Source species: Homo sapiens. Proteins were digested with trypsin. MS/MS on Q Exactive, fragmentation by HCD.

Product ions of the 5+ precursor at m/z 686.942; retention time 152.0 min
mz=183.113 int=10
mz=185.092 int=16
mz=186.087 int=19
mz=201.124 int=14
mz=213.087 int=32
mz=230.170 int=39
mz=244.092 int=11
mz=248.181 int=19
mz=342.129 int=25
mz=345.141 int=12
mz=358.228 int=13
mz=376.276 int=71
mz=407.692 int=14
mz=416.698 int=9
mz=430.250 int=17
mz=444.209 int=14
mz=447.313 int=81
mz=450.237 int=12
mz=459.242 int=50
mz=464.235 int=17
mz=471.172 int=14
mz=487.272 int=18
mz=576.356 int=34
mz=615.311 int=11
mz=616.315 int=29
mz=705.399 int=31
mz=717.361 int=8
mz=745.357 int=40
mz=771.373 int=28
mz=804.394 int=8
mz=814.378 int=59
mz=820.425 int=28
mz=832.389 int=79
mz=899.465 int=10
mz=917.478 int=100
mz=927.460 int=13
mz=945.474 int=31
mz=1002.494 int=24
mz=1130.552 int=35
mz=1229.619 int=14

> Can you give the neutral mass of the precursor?
3429.674 Da [(m/z − 1.00728) × 5].

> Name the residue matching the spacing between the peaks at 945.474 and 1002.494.
They sit 57.020 apart, and that matches glycine (G) (residue mass 57.021).

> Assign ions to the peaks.
internal SL-H2O (183.113), internal PD-CO (185.092), internal GQ (186.087), internal SL (201.124), internal PD (213.087), intact tag (230.170), internal DQ (244.092), internal PDE (342.129), internal TDQ (345.141), b1 (358.228), y1 (376.276), internal QVTD (444.209), y2 (447.313), y6-H2O^2 (450.237), y6^2 (459.242), internal PDEE (471.172), b2 (487.272), y3 (576.356), b3 (616.315), y4 (705.399), a4 (717.361), b4 (745.357), a5 (804.394), b5-H2O (814.378), y5 (820.425), b5 (832.389), y6-H2O (899.465), y6 (917.478), b6-H2O (927.460), b6 (945.474), b7 (1002.494), b8 (1130.552), b9 (1229.619)

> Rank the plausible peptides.
(+229.16)-QEEESLGQVTDQVEVNAQNSVPDEEAK(+229.16) (99%)

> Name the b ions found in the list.
b1, b2, b3, b4, b5, b6, b7, b8 and b9.

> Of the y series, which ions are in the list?
y1, y2, y3, y4, y5 and y6.

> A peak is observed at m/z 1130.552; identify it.
Ion: b8. m/z: 1130.552. Corresponds to the first 8 residues (QEEESLGQ), charge 1+.